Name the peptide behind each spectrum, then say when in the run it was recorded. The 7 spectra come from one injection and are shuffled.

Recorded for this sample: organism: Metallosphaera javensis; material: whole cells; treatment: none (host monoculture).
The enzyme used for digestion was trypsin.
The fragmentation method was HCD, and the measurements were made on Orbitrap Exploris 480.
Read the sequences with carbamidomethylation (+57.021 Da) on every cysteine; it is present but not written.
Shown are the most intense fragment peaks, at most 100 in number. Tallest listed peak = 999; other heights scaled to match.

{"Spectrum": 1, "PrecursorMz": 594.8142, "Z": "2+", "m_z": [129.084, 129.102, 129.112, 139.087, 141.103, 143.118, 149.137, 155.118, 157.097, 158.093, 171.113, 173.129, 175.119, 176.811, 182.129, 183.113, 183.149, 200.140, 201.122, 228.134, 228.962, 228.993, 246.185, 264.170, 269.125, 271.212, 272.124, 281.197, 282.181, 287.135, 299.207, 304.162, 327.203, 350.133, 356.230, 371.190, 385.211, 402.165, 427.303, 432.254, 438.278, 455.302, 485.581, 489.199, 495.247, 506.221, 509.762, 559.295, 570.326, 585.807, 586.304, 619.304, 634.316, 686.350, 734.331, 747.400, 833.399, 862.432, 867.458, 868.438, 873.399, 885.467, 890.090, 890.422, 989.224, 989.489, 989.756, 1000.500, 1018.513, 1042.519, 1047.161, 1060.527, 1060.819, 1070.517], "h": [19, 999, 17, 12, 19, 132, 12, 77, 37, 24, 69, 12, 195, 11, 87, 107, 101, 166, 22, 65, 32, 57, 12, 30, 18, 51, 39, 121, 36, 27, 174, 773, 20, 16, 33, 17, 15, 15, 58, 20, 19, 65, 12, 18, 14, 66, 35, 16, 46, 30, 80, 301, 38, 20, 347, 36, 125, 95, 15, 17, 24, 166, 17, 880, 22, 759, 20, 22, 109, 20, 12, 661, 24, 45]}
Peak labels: 175.119 [y1 +R], 304.162 [y2 +E], 506.221 [y4 +SD], 619.304 [y5 +L], 734.331 [y6 +D], 833.399 [y7 +V], 890.422 [y8 +G], 989.489 [y9 +V], 495.247 [y9^2], 1060.527 [y10 +A], 200.140 [b2 +KA], 299.207 [b3 +V], 356.230 [b4 +G], 455.302 [b5 +V], 570.326 [b6 +D], 885.467 [b9 +LSD], 158.093 [y1-17], 287.135 [y2-17], 402.165 [y3-17], 489.199 [y4-17], 873.399 [y8-17], 1042.519 [y10-18], 182.129 [b2-18], 183.113 [b2-17], 281.197 [b3-18], 282.181 [b3-17], 867.458 [b9-18], 868.438 [b9-17], 271.212 [a3], 427.303 [a5], 585.807 [precursor-18^2], 586.304 [precursor-17^2], 129.102 [internal VG-28], 143.118 [internal AV-28], 157.097 [internal VG], 171.113 [internal AV], 173.129 [internal LS-28], 201.122 [internal LS], 228.134 [internal AVG], 272.124 [internal GVD], 327.203 [internal AVGV], 371.190 [internal VGVD], 385.211 [internal GVDL], 129.112 [R immonium]
Assignment: KAVGVDLSDER
Confidence: secure, 99%
RT: 24.0 min

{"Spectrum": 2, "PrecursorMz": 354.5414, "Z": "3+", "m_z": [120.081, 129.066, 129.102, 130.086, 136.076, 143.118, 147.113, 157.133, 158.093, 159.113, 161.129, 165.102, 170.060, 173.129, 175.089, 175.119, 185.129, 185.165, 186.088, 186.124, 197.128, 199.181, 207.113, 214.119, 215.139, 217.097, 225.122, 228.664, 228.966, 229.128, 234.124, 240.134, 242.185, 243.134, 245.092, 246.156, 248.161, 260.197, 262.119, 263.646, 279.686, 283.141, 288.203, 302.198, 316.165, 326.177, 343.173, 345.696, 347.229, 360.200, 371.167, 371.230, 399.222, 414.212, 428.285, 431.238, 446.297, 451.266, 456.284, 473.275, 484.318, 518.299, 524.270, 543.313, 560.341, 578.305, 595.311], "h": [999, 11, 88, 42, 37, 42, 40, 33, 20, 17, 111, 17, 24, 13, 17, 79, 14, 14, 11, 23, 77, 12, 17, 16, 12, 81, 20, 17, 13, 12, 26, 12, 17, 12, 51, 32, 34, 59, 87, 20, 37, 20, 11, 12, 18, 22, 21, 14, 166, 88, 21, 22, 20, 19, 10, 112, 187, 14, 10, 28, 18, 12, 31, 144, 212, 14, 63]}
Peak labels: 175.119 [y1 +R], 246.156 [y2 +A], 360.200 [y3 +N], 431.238 [y4 +A], 578.305 [y5 +F], 242.185 [b2 +LK], 371.230 [b3 +E], 484.318 [b4 +L], 158.093 [y1-17], 229.128 [y2-17], 343.173 [y3-17], 414.212 [y4-17], 186.088 [internal AN], 215.139 [internal EL-28], 225.122 [internal EL-18], 243.134 [internal EL], 518.299 [internal KELF], 120.081 [F immonium]
Assignment: LKELFANAR
Confidence: secure, 99%
RT: 27.2 min

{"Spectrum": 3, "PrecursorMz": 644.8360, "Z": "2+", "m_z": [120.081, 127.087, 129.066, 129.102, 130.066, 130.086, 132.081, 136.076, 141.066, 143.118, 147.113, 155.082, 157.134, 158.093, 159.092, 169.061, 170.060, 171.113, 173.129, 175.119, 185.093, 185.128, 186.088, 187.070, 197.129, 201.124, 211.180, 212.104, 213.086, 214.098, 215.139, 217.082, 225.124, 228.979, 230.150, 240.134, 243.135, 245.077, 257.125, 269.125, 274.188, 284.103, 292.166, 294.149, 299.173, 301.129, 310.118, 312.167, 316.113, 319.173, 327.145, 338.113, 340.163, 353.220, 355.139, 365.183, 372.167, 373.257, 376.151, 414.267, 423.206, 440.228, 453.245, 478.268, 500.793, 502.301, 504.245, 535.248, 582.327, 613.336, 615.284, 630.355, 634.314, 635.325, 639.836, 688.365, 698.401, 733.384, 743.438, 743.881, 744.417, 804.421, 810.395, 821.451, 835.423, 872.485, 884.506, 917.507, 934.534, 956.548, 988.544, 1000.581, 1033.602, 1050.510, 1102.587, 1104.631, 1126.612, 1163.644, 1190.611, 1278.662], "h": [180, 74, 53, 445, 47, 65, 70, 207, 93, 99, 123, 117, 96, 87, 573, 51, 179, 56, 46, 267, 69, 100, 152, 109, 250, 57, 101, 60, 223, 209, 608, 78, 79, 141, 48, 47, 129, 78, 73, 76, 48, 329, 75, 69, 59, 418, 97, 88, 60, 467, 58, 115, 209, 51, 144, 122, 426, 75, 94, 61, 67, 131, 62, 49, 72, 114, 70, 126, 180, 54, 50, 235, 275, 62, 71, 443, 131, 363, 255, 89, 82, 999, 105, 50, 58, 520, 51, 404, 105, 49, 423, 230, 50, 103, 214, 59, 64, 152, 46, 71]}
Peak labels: 175.119 [y1 +R], 319.173 [y3 +GS], 535.248 [y5 +TD], 634.314 [y6 +V], 733.384 [y7 +V], 804.421 [y8 +A], 917.507 [y9 +I], 988.544 [y10 +A], 1102.587 [y11 +N], 301.129 [b2 +WN], 372.167 [b3 +A], 158.093 [y1-17], 284.103 [b2-17], 355.139 [b3-17], 299.173 [internal NAI], 159.092 [W immonium]
Assignment: WNAIAVVTDGSR
Confidence: secure, 99%
RT: 51.1 min

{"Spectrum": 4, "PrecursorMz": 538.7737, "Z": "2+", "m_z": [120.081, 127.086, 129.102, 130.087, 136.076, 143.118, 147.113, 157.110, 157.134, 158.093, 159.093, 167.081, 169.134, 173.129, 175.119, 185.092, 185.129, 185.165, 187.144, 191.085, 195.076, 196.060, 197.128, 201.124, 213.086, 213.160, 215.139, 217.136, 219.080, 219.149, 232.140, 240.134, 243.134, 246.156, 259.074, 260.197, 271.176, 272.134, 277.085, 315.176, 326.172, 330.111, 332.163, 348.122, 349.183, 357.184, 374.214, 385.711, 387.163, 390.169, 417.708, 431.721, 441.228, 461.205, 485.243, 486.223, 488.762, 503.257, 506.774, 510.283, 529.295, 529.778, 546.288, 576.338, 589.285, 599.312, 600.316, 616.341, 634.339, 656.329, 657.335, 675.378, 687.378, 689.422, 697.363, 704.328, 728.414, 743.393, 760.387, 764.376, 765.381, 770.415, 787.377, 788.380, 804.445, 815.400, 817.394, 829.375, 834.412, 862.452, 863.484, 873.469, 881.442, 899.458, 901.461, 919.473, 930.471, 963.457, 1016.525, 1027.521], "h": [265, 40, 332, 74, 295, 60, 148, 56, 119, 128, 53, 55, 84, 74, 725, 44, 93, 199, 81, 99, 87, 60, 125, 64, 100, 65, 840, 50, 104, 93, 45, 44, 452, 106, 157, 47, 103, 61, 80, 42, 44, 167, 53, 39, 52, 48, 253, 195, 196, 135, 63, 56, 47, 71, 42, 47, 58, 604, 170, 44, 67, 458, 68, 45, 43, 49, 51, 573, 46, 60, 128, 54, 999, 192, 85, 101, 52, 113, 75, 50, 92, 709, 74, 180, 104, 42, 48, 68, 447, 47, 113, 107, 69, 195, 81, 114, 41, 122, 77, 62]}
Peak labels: 175.119 [y1 +R], 246.156 [y2 +A], 374.214 [y3 +Q], 503.257 [y4 +E], 616.341 [y5 +L], 687.378 [y6 +A], 834.412 [y7 +M(+15.99)], 417.708 [y7^2], 963.457 [y8 +E], 243.134 [b2 +LE], 390.169 [b3 +M(+15.99)], 461.205 [b4 +A], 157.110 [y1-18], 158.093 [y1-17], 357.184 [y3-17], 485.243 [y4-18], 599.312 [y5-17], 770.415 [y7-64], 817.394 [y7-17], 385.711 [y7-64^2], 899.458 [y8-64], 326.172 [b3-64], 215.139 [a2], 506.774 [precursor-64^2], 157.134 [internal AL-28], 185.129 [internal AL], 191.085 [internal M(+15.99)A-28], 219.080 [internal M(+15.99)A], 259.074 [internal EM(+15.99)-18], 277.085 [internal EM(+15.99)], 330.111 [internal EM(+15.99)A-18], 332.163 [internal M(+15.99)AL], 348.122 [internal EM(+15.99)A]
Assignment: LEM(+15.99)ALEQAR
Confidence: secure, 99%
RT: 34.8 min

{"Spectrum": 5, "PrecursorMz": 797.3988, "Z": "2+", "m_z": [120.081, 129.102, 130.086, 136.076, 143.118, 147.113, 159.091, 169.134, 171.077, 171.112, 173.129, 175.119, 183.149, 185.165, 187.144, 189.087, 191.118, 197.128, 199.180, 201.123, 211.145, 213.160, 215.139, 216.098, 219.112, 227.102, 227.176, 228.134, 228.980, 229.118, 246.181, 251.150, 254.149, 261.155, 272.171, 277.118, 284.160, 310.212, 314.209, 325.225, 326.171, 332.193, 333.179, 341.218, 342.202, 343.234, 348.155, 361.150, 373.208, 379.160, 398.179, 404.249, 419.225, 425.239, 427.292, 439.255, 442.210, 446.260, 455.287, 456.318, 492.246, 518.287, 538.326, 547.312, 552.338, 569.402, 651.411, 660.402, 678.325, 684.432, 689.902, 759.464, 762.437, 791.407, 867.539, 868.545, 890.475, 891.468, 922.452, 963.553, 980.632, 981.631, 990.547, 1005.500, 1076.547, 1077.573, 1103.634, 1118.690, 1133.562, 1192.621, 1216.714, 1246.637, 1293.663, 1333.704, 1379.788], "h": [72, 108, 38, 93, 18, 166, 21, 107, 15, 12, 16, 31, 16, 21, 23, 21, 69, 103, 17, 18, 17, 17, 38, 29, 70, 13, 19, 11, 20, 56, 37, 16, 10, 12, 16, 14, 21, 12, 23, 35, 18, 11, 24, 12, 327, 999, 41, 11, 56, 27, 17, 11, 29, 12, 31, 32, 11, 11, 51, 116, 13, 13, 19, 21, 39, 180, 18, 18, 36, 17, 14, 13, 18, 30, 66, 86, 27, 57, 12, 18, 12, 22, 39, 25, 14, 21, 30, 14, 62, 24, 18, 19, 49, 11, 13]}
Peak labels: 147.113 [y1 +K], 261.155 [y3 +GG], 332.193 [y4 +A], 419.225 [y5 +S], 518.287 [y6 +V], 678.325 [y7 +C], 791.407 [y8 +I], 890.475 [y9 +V], 1005.500 [y10 +D], 1076.547 [y11 +A], 1133.562 [y12 +G], 1246.637 [y13 +L], 219.112 [b2 +AF], 348.155 [b3 +E], 129.102 [y1-18], 130.086 [y1-17], 191.118 [a2], 120.081 [F immonium]
Assignment: AFELGADVICVSAGGK
Confidence: secure, 99%
Probably co-isolated: TSITDNGFVLTIGEK/2 at m/z 797.92, with 189.087 [b2], 333.179 [y3], 446.260 [y4], 547.312 [y5], 759.464 [y7], 963.553 [y9], 1192.621 [y11], 1293.663 [y12]
RT: 61.0 min

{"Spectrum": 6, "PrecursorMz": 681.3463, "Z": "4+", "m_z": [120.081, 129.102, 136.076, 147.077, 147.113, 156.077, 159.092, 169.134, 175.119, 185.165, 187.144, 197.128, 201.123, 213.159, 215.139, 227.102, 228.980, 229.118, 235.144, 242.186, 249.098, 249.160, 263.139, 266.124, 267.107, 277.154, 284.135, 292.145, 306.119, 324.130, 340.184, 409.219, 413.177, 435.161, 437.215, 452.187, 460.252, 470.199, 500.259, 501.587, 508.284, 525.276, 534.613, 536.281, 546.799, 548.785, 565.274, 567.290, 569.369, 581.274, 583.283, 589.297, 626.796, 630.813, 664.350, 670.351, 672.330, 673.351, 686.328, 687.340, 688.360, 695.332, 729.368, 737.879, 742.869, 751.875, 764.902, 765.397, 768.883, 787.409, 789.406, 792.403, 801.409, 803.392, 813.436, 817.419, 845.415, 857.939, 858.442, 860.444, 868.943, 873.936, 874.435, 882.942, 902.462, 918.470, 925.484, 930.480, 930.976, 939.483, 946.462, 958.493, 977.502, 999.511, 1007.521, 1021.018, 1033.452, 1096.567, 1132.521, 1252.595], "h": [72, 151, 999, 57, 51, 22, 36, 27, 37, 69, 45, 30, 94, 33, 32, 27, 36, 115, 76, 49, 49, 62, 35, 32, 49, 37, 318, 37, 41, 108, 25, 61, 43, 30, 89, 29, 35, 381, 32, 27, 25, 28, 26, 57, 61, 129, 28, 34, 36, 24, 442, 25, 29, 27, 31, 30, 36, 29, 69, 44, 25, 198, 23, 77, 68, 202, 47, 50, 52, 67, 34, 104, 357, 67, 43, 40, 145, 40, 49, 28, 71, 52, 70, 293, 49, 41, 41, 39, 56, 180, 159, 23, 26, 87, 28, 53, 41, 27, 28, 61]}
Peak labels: 147.077 [y1 +Q], 284.135 [y2 +H], 413.177 [y3 +E], 470.199 [y4 +G], 583.283 [y5 +I], 292.145 [y5^2], 845.415 [y7 +YV], 958.493 [y8 +L], 229.118 [b2 +EV], 569.369 [b5 +IKV], 813.436 [b7 +ED], 1252.595 [b11], 695.332 [b12^2 +H], 751.875 [b13^2 +L], 501.587 [b13^3], 801.409 [b14^2 +V], 534.613 [b14^3], 882.942 [b15^2 +Y], 939.483 [b16^2 +L], 1021.018 [b17^2 +Y], 266.124 [y2-18], 267.107 [y2-17], 452.187 [y4-18], 565.274 [y5-18], 946.462 [y16-18^2], 686.328 [b12-18^2], 742.869 [b13-18^2], 792.403 [b14-18^2], 873.936 [b15-18^2], 874.435 [b15-17^2], 930.480 [b16-18^2], 930.976 [b16-17^2], 201.123 [a2], 185.165 [internal VI-28], 213.159 [internal VI], 235.144 [internal VY-28], 242.186 [internal IK], 249.160 [internal YL-28], 263.139 [internal VY], 277.154 [internal YL], 306.119 [internal GEH-18], 324.130 [internal GEH], 437.215 [internal IGEH], 136.076 [Y immonium]
Assignment: EVIKVEDGNMHHLVYLYVIGEHQ
Confidence: secure, 99%
RT: 55.8 min

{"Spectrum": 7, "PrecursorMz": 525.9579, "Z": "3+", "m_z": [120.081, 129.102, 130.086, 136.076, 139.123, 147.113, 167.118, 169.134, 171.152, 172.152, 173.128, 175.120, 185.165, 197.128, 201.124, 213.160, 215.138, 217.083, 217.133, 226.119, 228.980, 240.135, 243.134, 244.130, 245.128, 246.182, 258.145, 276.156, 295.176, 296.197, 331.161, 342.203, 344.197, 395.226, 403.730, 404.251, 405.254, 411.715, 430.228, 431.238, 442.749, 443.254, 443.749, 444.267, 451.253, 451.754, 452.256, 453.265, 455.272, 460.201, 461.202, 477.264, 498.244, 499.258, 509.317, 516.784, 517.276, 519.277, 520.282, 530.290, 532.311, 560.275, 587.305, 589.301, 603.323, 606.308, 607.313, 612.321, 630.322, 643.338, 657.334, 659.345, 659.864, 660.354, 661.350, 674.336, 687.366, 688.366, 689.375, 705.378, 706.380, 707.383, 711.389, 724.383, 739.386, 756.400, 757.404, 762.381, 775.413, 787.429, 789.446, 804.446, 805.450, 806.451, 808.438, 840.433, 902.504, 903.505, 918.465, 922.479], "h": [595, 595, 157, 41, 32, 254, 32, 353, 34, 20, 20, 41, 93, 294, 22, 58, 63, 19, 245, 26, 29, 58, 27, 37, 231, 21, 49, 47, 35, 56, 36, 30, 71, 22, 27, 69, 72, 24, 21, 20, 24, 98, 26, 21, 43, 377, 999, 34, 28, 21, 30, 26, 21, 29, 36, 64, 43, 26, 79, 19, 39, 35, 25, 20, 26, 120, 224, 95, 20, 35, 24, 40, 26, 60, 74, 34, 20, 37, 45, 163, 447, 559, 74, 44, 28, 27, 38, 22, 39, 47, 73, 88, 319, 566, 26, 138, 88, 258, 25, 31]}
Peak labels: 147.113 [y1 +K], 246.182 [y2 +V], 532.311 [y5 +TNA], 661.350 [y6 +E], 789.446 [y7 +K], 395.226 [y7^2], 603.323 [y11^2], 659.864 [y12^2 +I], 724.383 [y13^2 +E], 258.145 [b2 +KE], 587.305 [b5 +ITD], 674.336 [b6 +S], 787.429 [b7 +I], 630.322 [b11^2], 129.102 [y1-18], 130.086 [y1-17], 643.338 [y6-18], 443.254 [y8-17^2], 240.135 [b2-18], 657.334 [b12-17^2], 706.380 [b13-18^2], 520.282 [precursor-17^3]
Assignment: KEITDSIKETNAVK
Confidence: secure, 99%
RT: 23.1 min